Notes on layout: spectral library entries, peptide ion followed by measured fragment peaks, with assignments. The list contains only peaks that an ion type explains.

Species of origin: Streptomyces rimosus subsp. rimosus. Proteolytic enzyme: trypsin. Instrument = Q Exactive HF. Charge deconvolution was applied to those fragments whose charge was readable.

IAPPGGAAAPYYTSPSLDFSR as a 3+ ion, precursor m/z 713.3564
175.1193 13 y_1
380.1927 6 int PPGGA
409.2204 15 y_3
425.2149 4 int PGGAAA
451.2313 9 int PPGGAA
507.2256 6 y_4-NH3
619.3221 11 y_5-H2O
635.3565 5 b_8
637.3326 7 y_5
706.3911 15 b_9
724.3643 17 y_6
804.3891 4 y_7-NH3
821.4172 100 y_7
908.4496 31 y_8
966.5082 6 b_11
1009.4980 30 y_9
1172.5597 12 y_10
1335.6241 4 y_11
1432.6814 7 y_12
Estimated confidence: 0.99

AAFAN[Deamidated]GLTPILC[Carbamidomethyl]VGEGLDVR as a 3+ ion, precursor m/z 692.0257
143.0818 5 b_2
175.1195 19 y_1
183.1497 16 int PI-CO
199.1810 14 int IL-CO
211.1446 13 int PI
219.1136 5 int AF
227.1760 6 int IL
232.1120 8 int C[Carbamidomethyl]V-CO
244.0930 4 int AN[Deamidated]G
260.1075 6 int C[Carbamidomethyl]V
274.1880 70 y_2
286.1405 5 int N[Deamidated]GL
290.1510 17 b_3
324.2280 6 int PIL
361.1897 5 b_4
389.2160 6 y_3
559.3224 28 y_5
688.3622 13 y_6
729.3591 16 b_8-H2O
745.3857 100 y_7
747.3701 21 b_8
826.4094 7 b_9-H2O
844.4529 42 y_8
939.4944 5 b_10-H2O
957.5092 12 b_10
1004.4855 44 y_9
1117.5698 20 y_10
1327.7072 21 y_12
Estimated confidence: 0.95

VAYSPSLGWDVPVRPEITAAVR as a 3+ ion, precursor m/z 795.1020
171.1132 9 b_2
175.1195 6 y_1
185.0926 4 int SP
223.1083 3 int YS-CO
251.1037 5 int YS
258.1448 2 int SLG
334.1765 4 b_3
421.2082 2 b_4
973.0361 2 y_18-H2O²⁺
1142.6134 3 y_21²⁺
1191.6843 4 y_11-NH3
1208.7158 10 y_11
1307.7864 31 y_12
1422.8087 8 y_13
1608.8931 8 y_14
1665.9098 39 y_15
1778.9940 14 y_16
1866.0292 22 y_17
1946.0485 2 y_18-NH3
1963.0798 100 y_18
2050.1118 34 y_19
2213.1726 25 y_20
Estimated confidence: 0.90